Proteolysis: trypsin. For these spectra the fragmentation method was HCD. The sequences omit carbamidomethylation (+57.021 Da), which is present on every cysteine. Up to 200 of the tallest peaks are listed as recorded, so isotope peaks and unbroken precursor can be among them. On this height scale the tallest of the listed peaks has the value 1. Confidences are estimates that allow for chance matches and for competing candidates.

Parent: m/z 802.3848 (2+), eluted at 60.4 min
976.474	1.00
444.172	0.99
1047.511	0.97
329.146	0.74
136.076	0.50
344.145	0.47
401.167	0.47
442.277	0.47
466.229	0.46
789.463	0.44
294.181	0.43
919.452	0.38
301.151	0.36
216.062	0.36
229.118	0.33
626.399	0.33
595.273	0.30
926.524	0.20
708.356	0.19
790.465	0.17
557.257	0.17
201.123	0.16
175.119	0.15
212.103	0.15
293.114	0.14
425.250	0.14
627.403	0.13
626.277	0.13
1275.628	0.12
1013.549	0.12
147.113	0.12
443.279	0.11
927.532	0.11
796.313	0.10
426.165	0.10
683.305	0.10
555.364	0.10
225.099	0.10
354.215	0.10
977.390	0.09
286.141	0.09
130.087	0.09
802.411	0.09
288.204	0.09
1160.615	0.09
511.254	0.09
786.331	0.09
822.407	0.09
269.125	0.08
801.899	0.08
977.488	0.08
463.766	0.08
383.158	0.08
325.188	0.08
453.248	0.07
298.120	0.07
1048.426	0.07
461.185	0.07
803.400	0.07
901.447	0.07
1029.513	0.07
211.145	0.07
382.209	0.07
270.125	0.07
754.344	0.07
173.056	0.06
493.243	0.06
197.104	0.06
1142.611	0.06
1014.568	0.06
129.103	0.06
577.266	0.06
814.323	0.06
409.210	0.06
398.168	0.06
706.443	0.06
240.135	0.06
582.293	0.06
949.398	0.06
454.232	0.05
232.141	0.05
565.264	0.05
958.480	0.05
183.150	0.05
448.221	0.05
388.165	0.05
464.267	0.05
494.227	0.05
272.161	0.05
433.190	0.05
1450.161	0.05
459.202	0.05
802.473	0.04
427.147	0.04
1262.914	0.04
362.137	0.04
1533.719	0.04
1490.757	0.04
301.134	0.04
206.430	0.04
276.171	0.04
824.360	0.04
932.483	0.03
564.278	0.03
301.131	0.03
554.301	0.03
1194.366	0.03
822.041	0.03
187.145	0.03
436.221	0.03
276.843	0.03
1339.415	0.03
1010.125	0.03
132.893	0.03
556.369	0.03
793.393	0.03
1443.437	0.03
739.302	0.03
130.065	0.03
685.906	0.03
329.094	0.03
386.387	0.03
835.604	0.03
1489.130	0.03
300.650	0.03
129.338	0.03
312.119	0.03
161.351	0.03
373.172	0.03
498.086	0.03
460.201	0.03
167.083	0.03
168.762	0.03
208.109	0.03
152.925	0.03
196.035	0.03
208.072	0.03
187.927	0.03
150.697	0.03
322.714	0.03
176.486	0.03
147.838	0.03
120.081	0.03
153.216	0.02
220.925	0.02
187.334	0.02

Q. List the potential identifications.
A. (+43.01)-GDLDIAGPNLEGDFK
Confidence in the match: 99%
Also possible: none

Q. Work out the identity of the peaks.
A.
120.081,F immonium
129.103,y1-H2O
130.087,y1-NH3
147.113,y1
173.056,int. GD
201.123,int. DL-CO
212.103,int. PN
216.062,b2
229.118,int. DL
269.125,int. GPN
276.171,y2-H2O
294.181,y2
301.151,a3
325.188,int. PNL
329.146,b3
344.145,int. DLD
382.209,int. GPNL
409.210,y3
426.165,b4-H2O
444.172,b4
448.221,y4-H2O
454.232,int. PNLE
466.229,y4
511.254,int. PNLEG
557.257,b5
577.266,y5-H2O
595.273,y5
626.277,int. PNLEGD
708.356,y6
822.407,y7
901.447,y8-H2O
919.452,y8
976.474,y9
1047.511,y10
1275.628,y12

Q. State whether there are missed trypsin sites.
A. No missed sites.

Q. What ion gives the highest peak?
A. The peak at m/z 976.474 belongs to y9, i.e. the last 9 residues (GPNLEGDFK), charge 1+.